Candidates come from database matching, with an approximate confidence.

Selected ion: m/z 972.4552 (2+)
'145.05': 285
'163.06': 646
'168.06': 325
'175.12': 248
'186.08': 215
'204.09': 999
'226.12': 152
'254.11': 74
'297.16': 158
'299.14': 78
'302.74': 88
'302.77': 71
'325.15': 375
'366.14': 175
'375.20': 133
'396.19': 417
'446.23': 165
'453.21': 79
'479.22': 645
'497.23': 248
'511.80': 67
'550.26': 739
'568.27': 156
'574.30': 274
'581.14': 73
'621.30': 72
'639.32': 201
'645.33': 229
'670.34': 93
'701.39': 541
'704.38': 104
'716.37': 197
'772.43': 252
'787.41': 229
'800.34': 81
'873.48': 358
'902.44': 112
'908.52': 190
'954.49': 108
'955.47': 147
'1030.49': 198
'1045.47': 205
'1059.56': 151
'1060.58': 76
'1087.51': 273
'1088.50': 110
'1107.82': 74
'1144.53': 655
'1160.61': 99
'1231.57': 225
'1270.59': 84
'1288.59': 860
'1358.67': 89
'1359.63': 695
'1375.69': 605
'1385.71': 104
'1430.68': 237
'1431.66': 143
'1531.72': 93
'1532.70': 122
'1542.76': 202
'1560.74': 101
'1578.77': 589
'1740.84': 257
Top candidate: QAAAATAAGSGGGADAAAGAAAER
Chance of being right: 0.99
Other contenders: n/a
Elemental formula: C76H126N28O32 | Precursor mass error: -6.9 ppm | Share of listed intensity explained: 41% | From protein: 3-oxo-5-alpha-steroid 4-dehydrogenase C-terminal domain-containing protein (CHLRE_14g627950v5, A0A2K3CYJ0) | Location: 201-224 | Taxon: Chlamydomonas reinhardtii | Order taken from the database: Q1-A5, G13-A14, G19-A20, A22-E23
Peaks accounted for:
ion	m/z
y1	175.12
b3-NH3	254.11
b4-NH3	325.15
y3	375.20
b5-NH3	396.19
y4	446.23
b6-NH3	497.23
b7-NH3	568.27
y6	574.30
b8-NH3	639.32
y7	645.33
y8	716.37
y9	787.41
y10	902.44
y11-H2O	955.47
y12	1030.49
y13	1087.51
y14	1144.53
y15	1231.57
y16-H2O	1270.59
y16	1288.59
y17	1359.63
y18	1430.68
y19	1531.72

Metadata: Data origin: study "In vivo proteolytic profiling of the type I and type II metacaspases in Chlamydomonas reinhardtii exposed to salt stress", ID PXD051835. Sample organism: Chlamydomonas reinhardtii. Recorded for this sample: material: cells; extract: N-terminal peptides enriched by strong cation exchange; mix: wild type (light label) and metacaspase mutant (heavy label). Digest: trypsin. The measurements used Q Exactive HF as the mass spectrometer and HCD for fragmentation.